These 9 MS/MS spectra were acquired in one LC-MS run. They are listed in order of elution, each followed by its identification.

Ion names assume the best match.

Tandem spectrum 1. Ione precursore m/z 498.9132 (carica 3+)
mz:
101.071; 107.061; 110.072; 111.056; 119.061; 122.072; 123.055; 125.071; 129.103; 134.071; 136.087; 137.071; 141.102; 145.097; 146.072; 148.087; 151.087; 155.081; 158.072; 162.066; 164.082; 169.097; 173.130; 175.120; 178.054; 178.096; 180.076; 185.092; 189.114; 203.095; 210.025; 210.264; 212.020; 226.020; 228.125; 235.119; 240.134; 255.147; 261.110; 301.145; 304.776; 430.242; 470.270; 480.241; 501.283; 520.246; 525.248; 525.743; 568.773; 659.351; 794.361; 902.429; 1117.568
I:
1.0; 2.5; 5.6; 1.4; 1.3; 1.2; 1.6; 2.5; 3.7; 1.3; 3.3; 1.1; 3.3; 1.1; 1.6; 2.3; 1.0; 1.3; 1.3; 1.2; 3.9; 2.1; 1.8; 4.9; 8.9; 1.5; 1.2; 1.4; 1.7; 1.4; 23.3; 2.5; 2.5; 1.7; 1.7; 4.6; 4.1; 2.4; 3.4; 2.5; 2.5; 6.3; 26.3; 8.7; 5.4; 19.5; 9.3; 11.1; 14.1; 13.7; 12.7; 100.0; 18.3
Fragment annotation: 175.120: y1 +R; 430.242: y4 +ASP; 501.283: y5 +A; 659.351: y7 +SA; 902.429: y10 +GAD; 568.773: b13++; 255.147: y2-NH3; 173.130: a2; 185.092: internal SP; 235.119: internal PH; 110.072: H immonium
Assignment: LSASPHGADSAAASPR
Estimated confidence: 90%

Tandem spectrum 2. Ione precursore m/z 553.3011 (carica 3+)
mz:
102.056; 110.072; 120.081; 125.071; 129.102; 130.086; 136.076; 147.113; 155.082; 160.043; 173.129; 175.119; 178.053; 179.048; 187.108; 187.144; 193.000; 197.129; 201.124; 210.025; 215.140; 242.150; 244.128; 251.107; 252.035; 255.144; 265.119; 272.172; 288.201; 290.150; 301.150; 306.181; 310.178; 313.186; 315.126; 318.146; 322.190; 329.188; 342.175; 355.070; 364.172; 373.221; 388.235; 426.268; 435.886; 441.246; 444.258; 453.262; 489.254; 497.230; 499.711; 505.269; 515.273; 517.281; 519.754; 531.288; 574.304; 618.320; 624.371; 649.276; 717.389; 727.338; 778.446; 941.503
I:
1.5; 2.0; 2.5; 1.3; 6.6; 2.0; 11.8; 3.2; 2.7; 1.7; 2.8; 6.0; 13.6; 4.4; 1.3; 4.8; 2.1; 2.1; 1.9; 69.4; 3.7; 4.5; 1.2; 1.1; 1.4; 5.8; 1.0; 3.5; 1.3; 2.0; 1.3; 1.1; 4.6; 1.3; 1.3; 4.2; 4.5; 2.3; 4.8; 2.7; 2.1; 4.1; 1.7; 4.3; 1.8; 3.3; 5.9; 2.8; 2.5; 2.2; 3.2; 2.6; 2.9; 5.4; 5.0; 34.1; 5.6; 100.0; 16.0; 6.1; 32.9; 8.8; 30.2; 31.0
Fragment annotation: 175.119: y1 +R; 272.172: y2 +P; 373.221: y3 +T; 444.258: y4 +A; 531.288: y5 +S; 618.320: y6 +S; 717.389: y7 +V; 426.268: b4; 624.371: b6 +PT; 778.446: b8 +PG; 941.503: b9 +Y; 255.144: y2-NH3; 301.150: y6-NH3++; 155.082: internal PG; 173.129: internal VT-CO; 187.108: internal VS; 197.129: internal PV; 201.124: internal VT; 318.146: internal PGY; 136.076: Y immonium
Assignment: KPVTPTPGYVSSATPR
Estimated confidence: 99%

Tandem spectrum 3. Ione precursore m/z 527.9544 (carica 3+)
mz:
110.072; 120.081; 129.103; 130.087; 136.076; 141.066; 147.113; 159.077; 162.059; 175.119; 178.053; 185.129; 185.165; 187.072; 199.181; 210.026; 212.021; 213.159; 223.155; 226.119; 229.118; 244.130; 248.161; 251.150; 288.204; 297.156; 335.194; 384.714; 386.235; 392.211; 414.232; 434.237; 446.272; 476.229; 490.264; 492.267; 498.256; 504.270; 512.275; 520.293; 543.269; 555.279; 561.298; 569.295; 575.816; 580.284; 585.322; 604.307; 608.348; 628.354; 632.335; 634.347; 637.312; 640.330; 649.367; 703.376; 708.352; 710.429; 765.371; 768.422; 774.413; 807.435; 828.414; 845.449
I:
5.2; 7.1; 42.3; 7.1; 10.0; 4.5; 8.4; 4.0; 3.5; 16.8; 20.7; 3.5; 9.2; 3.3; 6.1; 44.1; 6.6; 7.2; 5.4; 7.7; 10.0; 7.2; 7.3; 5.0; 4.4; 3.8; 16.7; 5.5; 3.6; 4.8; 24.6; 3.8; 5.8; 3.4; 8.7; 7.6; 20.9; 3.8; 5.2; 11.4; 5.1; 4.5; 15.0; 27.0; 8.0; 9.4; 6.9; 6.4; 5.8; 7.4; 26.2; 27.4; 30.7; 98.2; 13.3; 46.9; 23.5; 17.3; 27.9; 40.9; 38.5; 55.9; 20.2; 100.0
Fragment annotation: 147.113: y1 +K; 248.161: y2 +T; 335.194: y3 +S; 498.256: y4 +Y; 569.295: y5 +A; 640.330: y6 +A; 768.422: y7 +K; 384.714: y7++; 520.293: y10++ +ASL; 634.347: y12++ +VE; 187.072: b2 +AD; 414.232: b4 +KV; 543.269: b5 +E; 129.103: y1-H2O; 130.087: y1-NH3; 575.816: y11-H2O++; 297.156: b3-H2O; 159.077: a2; 434.237: internal KAAY; 136.076: Y immonium
Assignment: ADKVEASLKAAYSTK
Estimated confidence: 99%

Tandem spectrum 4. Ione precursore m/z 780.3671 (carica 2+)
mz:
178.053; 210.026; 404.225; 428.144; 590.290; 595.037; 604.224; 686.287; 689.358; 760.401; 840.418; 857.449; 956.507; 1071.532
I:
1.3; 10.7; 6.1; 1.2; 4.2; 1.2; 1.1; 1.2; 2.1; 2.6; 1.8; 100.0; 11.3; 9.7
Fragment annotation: 404.225: y4; 590.290: y6 +AD; 689.358: y7 +V; 760.401: y8 +A; 857.449: y9 +P; 956.507: y10 +V; 1071.532: y11 +D; 604.224: b7; 840.418: y9-NH3
Assignment: ASEGGSDVPAVADAASR
Estimated confidence: 90%

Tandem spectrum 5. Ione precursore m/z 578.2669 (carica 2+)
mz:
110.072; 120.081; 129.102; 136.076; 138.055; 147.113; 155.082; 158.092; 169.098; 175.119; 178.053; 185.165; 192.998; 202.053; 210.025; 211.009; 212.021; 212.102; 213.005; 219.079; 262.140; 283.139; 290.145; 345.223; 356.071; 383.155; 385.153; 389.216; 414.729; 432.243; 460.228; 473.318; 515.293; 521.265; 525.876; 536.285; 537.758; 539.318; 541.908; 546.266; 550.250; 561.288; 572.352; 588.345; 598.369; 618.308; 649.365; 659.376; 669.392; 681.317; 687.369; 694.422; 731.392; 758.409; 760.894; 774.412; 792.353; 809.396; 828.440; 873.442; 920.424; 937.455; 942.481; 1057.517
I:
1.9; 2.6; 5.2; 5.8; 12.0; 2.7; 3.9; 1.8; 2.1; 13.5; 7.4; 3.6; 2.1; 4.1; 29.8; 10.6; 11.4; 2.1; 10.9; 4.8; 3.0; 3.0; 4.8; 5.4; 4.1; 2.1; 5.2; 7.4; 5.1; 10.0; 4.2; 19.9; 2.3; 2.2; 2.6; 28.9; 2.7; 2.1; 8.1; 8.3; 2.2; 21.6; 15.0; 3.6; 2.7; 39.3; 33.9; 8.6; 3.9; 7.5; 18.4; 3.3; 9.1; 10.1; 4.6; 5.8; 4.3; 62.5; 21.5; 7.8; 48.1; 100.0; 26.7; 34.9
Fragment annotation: 175.119: y1 +R; 290.145: y2 +D; 389.216: y3 +V; 536.285: y4 +F; 649.365: y5 +L; 809.396: y6 +C[Carbamidomethyl]; 937.455: y7 +Q; 219.079: b2 +AM[Oxidation]; 158.092: y1-NH3; 920.424: y7-NH3; 460.228: y7-H2O++; 155.082: b2-CH4SO; 283.139: b3-CH4SO; 546.266: precursor-CH4SO++; 120.081: F immonium
Assignment: AM[Oxidation]QC[Carbamidomethyl]LFVDR
Estimated confidence: 99%
Likely co-fragmented peptide: LVVREPYTDADLRGK/3 at m/z 577.98, with 147.113: y1; 473.318: y4; 588.345: y5; 694.422: b6; 774.412: y7

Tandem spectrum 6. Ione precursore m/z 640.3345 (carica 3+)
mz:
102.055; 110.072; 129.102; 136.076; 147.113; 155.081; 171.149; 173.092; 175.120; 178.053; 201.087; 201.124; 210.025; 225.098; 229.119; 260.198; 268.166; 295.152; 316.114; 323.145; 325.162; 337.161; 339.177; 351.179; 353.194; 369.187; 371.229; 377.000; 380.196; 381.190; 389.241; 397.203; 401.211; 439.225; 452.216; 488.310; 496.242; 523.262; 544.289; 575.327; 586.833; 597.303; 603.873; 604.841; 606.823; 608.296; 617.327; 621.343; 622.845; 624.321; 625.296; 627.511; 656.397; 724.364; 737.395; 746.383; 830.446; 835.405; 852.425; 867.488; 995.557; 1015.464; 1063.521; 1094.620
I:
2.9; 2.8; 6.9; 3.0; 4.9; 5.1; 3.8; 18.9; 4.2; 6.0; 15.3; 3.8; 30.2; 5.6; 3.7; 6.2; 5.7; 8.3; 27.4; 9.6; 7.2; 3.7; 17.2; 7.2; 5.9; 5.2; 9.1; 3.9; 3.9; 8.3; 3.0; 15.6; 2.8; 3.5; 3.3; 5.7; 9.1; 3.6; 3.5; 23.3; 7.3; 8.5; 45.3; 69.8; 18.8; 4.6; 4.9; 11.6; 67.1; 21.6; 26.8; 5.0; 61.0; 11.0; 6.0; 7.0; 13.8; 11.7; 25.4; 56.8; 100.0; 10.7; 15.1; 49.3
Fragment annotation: 147.113: y1 +K; 260.198: y2 +I; 389.241: y3 +E; 488.310: y4 +V; 656.397: y6 +PA; 867.488: y8 +PN; 995.557: y10 +GA; 1094.620: y11 +V; 201.087: b2 +AE; 316.114: b3 +D; 129.102: y1-H2O; 371.229: y3-H2O; 737.395: y15-NH3++; 173.092: a2; 268.166: internal PAV; 351.179: internal GHVG; 102.055: E immonium; 110.072: H immonium
Assignment: AEDLTTGHVGAPNPAVEIK
Estimated confidence: 99%

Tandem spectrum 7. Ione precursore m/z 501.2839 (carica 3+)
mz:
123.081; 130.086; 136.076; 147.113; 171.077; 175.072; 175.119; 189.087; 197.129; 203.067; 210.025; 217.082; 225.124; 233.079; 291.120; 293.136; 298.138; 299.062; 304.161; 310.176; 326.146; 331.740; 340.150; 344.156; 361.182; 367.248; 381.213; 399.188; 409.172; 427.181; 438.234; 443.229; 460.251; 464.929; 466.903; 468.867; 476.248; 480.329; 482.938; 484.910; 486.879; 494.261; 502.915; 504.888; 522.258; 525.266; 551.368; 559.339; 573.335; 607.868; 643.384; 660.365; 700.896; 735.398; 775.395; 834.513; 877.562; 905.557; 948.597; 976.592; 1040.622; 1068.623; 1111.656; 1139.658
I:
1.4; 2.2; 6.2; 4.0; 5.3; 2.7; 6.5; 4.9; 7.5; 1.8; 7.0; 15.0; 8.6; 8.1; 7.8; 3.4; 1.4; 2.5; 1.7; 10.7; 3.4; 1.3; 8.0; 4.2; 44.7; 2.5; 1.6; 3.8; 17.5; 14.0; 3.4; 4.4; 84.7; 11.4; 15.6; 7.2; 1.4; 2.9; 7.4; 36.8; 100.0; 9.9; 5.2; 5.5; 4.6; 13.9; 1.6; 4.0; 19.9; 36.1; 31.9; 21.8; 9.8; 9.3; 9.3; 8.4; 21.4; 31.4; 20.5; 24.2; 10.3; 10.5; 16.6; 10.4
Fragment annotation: 147.113: y1 +K; 310.176: y2 +Y; 381.213: y3 +A; 438.234: y4 +G; 525.266: y5 +S; 735.398: y7 +PI; 559.339: y10++ +LRL; 607.868: y11++ +P; 643.384: y12++ +A; 700.896: y13++ +D; 217.082: b2 +TD; 130.086: y1-NH3; 189.087: a2; 136.076: Y immonium
Assignment: TDAPLRLPISGAYK
Estimated confidence: 99%

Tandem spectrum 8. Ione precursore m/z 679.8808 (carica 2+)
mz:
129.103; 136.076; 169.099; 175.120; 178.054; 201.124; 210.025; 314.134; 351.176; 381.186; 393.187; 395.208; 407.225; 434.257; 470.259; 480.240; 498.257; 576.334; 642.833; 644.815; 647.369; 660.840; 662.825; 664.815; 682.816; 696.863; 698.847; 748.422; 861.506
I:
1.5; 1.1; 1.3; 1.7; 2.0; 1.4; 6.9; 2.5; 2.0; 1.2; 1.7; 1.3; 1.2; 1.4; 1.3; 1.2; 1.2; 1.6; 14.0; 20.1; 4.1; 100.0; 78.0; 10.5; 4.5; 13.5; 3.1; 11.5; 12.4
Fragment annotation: 434.257: y4; 576.334: y6 +AA; 647.369: y7 +A; 748.422: y8 +T; 861.506: y9 +L; 169.099: b2 +AP; 498.257: b5 +ESL; 129.103: y1-H2O; 480.240: b5-H2O; 470.259: a5
Assignment: APESLLTAAASTVK
Estimated confidence: 90%

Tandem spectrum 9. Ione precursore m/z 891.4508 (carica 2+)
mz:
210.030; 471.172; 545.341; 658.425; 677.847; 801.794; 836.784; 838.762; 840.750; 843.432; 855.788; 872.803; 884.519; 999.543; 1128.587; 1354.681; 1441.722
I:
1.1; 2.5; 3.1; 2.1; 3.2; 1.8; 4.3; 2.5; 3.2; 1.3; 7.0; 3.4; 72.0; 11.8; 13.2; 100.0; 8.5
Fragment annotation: 545.341: y5; 658.425: y6 +I; 884.519: y8 +PE; 999.543: y9 +D; 1128.587: y10 +E; 1354.681: y12 +PE; 677.847: y12++; 1441.722: y13 +S; 471.172: internal PEED
Assignment: VGPSSPEEDPEIGSILR
Estimated confidence: 90%

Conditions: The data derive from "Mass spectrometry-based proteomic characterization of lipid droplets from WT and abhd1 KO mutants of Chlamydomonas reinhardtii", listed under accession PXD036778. Source species: Chlamydomonas reinhardtii. Lipid droplets were isolated from nitrogen-starved Chlamydomonas reinhardtii wild type and two abhd1 insertional knockout mutants. Label-free proteomics compares the LD protein composition between the mutants and wild type, with three replicates each. Lipid droplets isolated by sucrose gradient flotation from French-press lysed N-starved cells, detergent and salt washed, trypsin digested, nanoLC-MS/MS on Q Exactive HF, label-free. The sample: material: isolated lipid droplets; treatment: nitrogen starvation; genotype: abhd1-2 knockout. Peptides were generated by digestion with trypsin. Instrument for these spectra: Q Exactive HF.